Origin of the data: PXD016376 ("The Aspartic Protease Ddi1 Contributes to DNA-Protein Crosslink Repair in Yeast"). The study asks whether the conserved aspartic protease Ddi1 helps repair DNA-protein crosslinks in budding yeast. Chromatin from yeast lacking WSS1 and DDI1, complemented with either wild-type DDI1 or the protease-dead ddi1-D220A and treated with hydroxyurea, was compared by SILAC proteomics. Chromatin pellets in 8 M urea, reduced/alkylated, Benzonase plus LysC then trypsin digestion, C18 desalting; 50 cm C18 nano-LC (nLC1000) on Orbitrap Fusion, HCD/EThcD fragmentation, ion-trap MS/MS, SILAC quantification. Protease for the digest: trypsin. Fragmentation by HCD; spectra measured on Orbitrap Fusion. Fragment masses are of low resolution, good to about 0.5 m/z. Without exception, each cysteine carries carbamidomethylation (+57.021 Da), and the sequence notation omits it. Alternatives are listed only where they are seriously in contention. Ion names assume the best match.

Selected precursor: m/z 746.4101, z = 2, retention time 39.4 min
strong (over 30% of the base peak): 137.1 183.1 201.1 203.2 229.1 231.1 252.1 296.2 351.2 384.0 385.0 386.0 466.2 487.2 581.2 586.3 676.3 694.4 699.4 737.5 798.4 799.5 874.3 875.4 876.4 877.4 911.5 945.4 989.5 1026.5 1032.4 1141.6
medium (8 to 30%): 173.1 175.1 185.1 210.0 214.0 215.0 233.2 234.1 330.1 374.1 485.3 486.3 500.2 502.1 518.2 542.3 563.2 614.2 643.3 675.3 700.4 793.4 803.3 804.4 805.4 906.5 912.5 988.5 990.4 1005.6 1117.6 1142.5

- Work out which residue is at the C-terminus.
  Arginine, symbol R.

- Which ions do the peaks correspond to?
  y1+ 185.1 | b2-H2O+ 234.1 | b2+ 252.1 | b3+ 351.2 | b4+ 466.2 | y5+ 487.2 | b5-H2O+ 563.2 | b5+ 581.2 | y6+ 586.3 | b6-H2O+ 676.3 | b6+ 694.4 | y7+ 699.4 | y7+ M+1 700.4 | precursor-H2O++ 737.5 | b7+ 793.4 | y8+ 798.4 | y8+ M+1 799.5 | b8+ 906.5 | y9+ 911.5 | y9+ M+1 912.5 | b9-NH3+ 988.5 | b9+ 1005.6 | y10+ 1026.5 | y11+ 1141.6 | y11+ M+1 1142.5

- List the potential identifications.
  K[Label:13C(6)15N(2)]DVDDIVLVGGSTR[Label:13C(6)15N(4)] 0.99

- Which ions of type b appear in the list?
  b2, b3, b4, b5, b6, b7, b8 and b9.

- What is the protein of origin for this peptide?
  Endoplasmic reticulum chaperone BiP (KAR2, P16474), residues 374 to 387.

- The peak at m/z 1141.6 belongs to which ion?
  At m/z 1141.6 the ion is y11+, which denotes the last 11 residues (DDIVLVGGSTR), charge 1+.